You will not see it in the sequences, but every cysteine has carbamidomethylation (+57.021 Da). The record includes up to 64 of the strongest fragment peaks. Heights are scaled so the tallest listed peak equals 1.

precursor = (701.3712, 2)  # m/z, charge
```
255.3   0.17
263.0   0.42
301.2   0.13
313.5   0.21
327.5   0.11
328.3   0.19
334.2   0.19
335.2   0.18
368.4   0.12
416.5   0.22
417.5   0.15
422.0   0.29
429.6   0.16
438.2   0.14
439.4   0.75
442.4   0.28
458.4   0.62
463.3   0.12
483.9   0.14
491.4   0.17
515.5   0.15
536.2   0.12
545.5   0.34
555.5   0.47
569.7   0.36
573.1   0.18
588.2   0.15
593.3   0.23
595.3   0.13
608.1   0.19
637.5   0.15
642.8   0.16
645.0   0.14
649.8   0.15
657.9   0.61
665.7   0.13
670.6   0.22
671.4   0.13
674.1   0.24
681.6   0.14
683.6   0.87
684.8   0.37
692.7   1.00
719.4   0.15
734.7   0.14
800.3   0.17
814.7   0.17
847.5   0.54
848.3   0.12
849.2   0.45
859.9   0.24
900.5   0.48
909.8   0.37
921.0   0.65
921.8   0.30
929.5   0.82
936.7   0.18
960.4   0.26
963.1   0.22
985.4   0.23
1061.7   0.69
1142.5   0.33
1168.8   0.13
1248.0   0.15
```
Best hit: AGVLDVYEAHLSK (firm)
Molecular formula: C63H100N16O20 | Matched intensity: 21% | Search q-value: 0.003 | Organism: Arabidopsis thaliana | Order not shown by the fragments: A1-G2, D5-L11, S12-K13
Identified fragments: 313.5: a4 | 555.5: y5 or b6 | 588.2: y10 2+ | 637.5: y11 2+ | 692.7: precursor-H2O 2+ | 847.5: y7 or b8 | 900.5: b9-H2O | 1061.7: y9 | 1168.8: b11

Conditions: The specimen is from Arabidopsis thaliana. Sample conditions: material: plasma membrane fraction, GFP-trap co-immunoprecipitate. Peptides were generated by digestion with trypsin. Spectra from LTQ Orbitrap Elite, fragmentation method CID. Expect fragment mass errors of up to 0.5 m/z.